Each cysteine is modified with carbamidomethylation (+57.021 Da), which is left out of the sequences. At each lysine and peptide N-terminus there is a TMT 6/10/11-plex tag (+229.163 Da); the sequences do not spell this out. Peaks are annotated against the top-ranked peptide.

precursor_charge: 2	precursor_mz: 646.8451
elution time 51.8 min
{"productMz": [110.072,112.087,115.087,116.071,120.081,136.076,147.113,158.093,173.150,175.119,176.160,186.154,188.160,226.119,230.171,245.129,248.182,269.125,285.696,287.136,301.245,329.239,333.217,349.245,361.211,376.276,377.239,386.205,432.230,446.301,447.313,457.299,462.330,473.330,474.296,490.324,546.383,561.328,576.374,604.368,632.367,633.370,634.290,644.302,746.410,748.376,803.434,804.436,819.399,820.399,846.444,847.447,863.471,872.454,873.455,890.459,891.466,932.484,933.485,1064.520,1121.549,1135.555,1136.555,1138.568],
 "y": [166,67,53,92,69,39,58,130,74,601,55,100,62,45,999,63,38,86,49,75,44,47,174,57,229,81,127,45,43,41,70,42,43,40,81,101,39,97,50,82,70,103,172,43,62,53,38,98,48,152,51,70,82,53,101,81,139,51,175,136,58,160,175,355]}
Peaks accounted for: y1 = 175.119 | y8 = 819.399 | y9 = 932.484 | b1 = 361.211 | b2 = 474.296 | b3 = 561.328 | b4 = 632.367 | b5 = 746.410 | b6 = 803.434 | b7 = 890.459 | y1-17 = 158.093 | y2-17 = 287.136 | y3-17 = 386.205 | y6-17 = 644.302 | b7-18 = 872.454 | a1 = 333.217 | a2 = 446.301 | a4 = 604.368 | imm R-17 = 112.087 | tag ion = 230.171
First choice: MISANGSVER
How sure: 0.99
Also possible: none found
Precursor mass error: -0.1 ppm
Matched intensity: 44%
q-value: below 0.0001
From protein: Brahma associated protein 55kD (Bap55, Q7K012)
Position in protein: 376-385
Order not shown by the fragments: V8-E9

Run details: Taxonomy: Drosophila melanogaster. Sample conditions: extract: iPOND streptavidin pull-down of EdU-labelled nascent chromatin; multiplexed conditions: EdU pulse and thymidine chase replicates. Peptides were generated by digestion with trypsin. The experiment used HCD for fragmentation.